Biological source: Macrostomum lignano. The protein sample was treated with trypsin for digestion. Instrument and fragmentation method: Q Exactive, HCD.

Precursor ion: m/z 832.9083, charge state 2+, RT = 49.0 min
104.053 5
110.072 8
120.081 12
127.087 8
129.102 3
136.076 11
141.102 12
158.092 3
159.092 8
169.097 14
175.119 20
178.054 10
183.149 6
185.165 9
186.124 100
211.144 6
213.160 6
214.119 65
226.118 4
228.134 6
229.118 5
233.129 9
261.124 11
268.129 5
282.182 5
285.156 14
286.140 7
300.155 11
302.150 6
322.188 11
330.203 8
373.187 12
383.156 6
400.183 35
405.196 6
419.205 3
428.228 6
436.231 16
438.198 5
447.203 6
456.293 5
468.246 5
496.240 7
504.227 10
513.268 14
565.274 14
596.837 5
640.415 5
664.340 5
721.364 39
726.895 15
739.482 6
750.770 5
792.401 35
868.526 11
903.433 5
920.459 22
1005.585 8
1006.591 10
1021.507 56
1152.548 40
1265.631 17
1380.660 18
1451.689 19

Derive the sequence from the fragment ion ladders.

The neutral mass calculated from the precursor m/z 832.9083 and charge 2+ is 1663.802 Da.

Reading from the C-terminal end, the y series starts at water plus a proton (19.018):
y1 175.119: +156.101 = R
y2 322.188: +147.069 = F
y3 436.231: +114.043 = N
y4 565.274: +129.043 = E
y5 664.340: +99.066 = V
y6 721.364: +57.024 = G
y7 792.401: +71.037 = A
y8 920.459: +128.058 = Q
y9 1021.507: +101.048 = T
y10 1152.548: +131.041 = M
y11 1265.631: +113.083 = L/I
y12 1380.660: +115.029 = D
y13 1451.689: +71.029 = A
From the last y ion to the intact peptide (MH+): 213.12 = possibly G + R, or N + V

Reading the b ions from the N-terminus, with a proton (1.007) as the start:
b2 214.119: +213.112 = possibly G + R, or N + V
b3 285.156: +71.037 = A
b4 400.183: +115.027 = D
b5 513.268: +113.085 = L/I

Partial sequence: [213.112]ADLMTQAGVENFR. Each L may be isoleucine.

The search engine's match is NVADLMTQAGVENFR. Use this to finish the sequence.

213.112 = NV (calculated 213.111)
The peptide's calculated mass is 1663.799 Da.

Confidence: 99%
Fragment assignments: 104.053 M immonium; 120.081 F immonium; 158.092 y1-NH3; 175.119 y1; 186.124 a2; 214.119 b2; 228.134 internal-AGV; 229.118 internal-DL; 268.129 b3-NH3; 285.156 b3; 286.140 internal-VAD; 300.155 internal-ADL; 322.188 y2; 383.156 b4-NH3; 400.183 b4; 419.205 y3-NH3; 436.231 y3; 496.240 b5-NH3; 513.268 b5; 565.274 y4; 664.340 y5; 721.364 y6; 792.401 y7; 903.433 y8-NH3; 920.459 y8; 1021.507 y9; 1152.548 y10; 1265.631 y11; 1380.660 y12; 1451.689 y13